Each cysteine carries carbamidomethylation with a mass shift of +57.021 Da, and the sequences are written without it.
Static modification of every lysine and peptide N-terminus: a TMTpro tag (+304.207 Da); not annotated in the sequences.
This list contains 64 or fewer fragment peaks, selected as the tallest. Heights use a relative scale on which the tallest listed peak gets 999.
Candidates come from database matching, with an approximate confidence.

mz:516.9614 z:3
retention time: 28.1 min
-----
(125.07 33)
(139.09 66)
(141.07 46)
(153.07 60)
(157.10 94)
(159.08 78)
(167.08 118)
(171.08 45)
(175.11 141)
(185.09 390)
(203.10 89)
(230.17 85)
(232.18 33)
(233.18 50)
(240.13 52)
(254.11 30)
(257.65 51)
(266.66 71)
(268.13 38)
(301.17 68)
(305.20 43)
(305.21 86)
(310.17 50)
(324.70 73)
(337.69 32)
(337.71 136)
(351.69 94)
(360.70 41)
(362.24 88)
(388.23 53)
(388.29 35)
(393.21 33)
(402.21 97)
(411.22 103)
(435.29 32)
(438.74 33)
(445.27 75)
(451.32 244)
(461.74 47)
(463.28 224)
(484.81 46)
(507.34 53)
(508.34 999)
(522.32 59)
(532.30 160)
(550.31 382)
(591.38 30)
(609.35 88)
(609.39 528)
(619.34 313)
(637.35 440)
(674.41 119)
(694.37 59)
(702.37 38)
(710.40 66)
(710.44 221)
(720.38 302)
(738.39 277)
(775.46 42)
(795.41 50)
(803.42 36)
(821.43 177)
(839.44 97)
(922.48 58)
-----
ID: GTSSTTTTGK (prob. 99%)
Modified residues: only the fixed ones
Formula: C52[13C]14H115N13[15N]4O24
Share of listed intensity explained: 73%
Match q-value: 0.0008
Organism: Homo sapiens
Observed mass: 1547.862 Da
Order not shown by the fragments: none
Assignments:
| m/z | ion |
|---|---|
| 141.07 | internal TG-18 |
| 159.08 | internal TG |
| 175.11 | internal TT-28 |
| 185.09 | internal TT-18 |
| 203.10 | internal TT |
| 305.20 | y3^2 |
| 305.21 | tag ion |
| 362.24 | b1 |
| 435.29 | a2 |
| 445.27 | b2-18 |
| 451.32 | y1 |
| 463.28 | b2 |
| 508.34 | y2 |
| 522.32 | a3 |
| 532.30 | b3-18 |
| 550.31 | b3 |
| 591.38 | y3-18 |
| 609.35 | a4 |
| 609.39 | y3 |
| 619.34 | b4-18 |
| 637.35 | b4 |
| 710.40 | a5 |
| 710.44 | y4 |
| 720.38 | b5-18 |
| 738.39 | b5 |
| 821.43 | b6-18 |
| 839.44 | b6 |
| 922.48 | b7-18 |

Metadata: Organism: Homo sapiens. The enzyme used for digestion was trypsin. Acquired on Orbitrap Exploris 480 with HCD.